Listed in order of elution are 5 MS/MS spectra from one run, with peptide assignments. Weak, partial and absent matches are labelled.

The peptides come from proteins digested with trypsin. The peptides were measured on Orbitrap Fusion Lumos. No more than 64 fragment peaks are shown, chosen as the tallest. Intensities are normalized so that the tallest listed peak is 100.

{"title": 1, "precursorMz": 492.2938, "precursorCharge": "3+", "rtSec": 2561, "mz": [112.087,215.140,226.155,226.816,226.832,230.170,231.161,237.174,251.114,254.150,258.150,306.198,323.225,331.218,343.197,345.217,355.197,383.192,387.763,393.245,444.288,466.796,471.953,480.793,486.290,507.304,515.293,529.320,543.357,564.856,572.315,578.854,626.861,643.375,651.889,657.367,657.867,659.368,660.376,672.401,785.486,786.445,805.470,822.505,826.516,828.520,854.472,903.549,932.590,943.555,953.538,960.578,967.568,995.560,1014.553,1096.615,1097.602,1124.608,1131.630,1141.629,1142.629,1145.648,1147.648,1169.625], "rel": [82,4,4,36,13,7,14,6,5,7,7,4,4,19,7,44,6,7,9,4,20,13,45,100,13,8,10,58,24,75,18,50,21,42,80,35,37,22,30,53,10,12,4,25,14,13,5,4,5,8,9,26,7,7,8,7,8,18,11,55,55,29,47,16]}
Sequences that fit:
1. [TMTpro]-RIDTLPTAQR | very low, 35%
Marked peaks:
| m/z | ion |
|---|---|
| 572.315 | y5 |
| 343.197 | y6++ |
| 786.445 | y7 |
| 1014.553 | y9 |
| 231.161 | b1++ |
| 345.217 | b3++ |
| 903.549 | b5 |
| 672.401 | b3-NH3 |
| 486.290 | precursor-H2O+++ |
| 112.087 | imm R-NH3 |

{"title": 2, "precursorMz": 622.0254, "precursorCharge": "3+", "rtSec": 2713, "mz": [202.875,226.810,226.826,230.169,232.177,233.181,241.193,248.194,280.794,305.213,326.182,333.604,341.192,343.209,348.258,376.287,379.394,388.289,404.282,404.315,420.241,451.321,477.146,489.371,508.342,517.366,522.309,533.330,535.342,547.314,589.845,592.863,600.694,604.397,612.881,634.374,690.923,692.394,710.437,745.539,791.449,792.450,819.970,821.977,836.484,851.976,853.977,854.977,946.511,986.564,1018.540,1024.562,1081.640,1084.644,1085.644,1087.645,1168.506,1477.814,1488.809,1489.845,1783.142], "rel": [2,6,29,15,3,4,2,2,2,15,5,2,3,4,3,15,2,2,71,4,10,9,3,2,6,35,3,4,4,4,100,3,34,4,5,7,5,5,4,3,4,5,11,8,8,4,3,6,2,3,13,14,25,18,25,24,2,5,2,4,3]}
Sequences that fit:
1. [TMTpro]-DLM[Oxidation]DK[TMTpro]EGK[TMTpro] | medium, 80%
Marked peaks:
| m/z | ion |
|---|---|
| 451.321 | y1 |
| 508.342 | y2 |
| 535.342 | y4++ |
| 592.863 | y5++ |
| 420.241 | b1 |
| 533.330 | b2 |
| 600.694 | precursor-CH4SO+++ |
| 305.213 | intact tag |

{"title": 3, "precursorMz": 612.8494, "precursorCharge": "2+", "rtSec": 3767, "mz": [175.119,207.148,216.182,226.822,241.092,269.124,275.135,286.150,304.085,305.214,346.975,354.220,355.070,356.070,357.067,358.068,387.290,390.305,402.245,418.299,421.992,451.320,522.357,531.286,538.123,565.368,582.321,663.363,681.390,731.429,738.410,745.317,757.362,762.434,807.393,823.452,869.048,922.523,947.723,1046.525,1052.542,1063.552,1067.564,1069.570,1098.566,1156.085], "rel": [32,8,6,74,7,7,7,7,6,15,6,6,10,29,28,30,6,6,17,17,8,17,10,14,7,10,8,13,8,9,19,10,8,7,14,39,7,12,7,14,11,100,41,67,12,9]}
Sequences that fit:
1. [TMTpro]-LFEEVQR | fairly high, 90%
Calculated mass: 1223.6835 Da; Mass error: +0.6 ppm; Intensity explained: 23%; Backbone bonds with an ion: 6 of 6
Marked peaks:
| m/z | ion |
|---|---|
| 175.119 | y1 |
| 402.245 | y3 |
| 531.286 | y4 |
| 807.393 | y6 |
| 418.299 | b1 |
| 565.368 | b2 |
| 823.452 | b4 |
| 922.523 | b5 |
| 286.150 | y2-NH3 |
| 390.305 | a1 |
| 305.214 | intact tag |

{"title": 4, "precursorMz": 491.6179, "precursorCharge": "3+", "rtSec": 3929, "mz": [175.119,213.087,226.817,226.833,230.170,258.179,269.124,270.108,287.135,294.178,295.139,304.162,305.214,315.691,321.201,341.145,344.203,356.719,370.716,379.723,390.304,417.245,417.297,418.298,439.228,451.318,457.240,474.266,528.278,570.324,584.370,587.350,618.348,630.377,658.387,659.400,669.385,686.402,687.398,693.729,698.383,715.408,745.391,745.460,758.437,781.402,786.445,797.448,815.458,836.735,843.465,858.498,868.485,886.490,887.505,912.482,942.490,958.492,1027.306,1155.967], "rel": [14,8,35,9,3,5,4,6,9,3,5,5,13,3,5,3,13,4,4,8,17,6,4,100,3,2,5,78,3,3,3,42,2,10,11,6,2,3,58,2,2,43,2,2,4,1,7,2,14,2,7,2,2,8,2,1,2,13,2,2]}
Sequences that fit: no reliable match

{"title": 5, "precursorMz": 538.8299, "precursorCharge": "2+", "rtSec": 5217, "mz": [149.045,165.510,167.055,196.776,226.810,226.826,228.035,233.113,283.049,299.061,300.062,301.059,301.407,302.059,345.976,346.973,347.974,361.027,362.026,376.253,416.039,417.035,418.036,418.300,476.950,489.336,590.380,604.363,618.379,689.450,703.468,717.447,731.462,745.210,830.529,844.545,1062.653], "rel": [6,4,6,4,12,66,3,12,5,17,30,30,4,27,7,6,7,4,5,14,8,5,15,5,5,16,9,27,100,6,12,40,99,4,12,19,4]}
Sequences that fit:
1. [TMTpro]-AIELIVD | very low, 35%
2. [TMTpro]-ALELLVD | very low, 15%
The I/L forms fit the peaks equally well.
Marked peaks (first sequence):
| m/z | ion |
|---|---|
| 233.113 | y2 |
| 376.253 | b1 |
| 489.336 | b2 |
| 618.379 | b3 |
| 731.462 | b4 |
| 844.545 | b5 |
| 590.380 | a3 |
| 703.468 | a4 |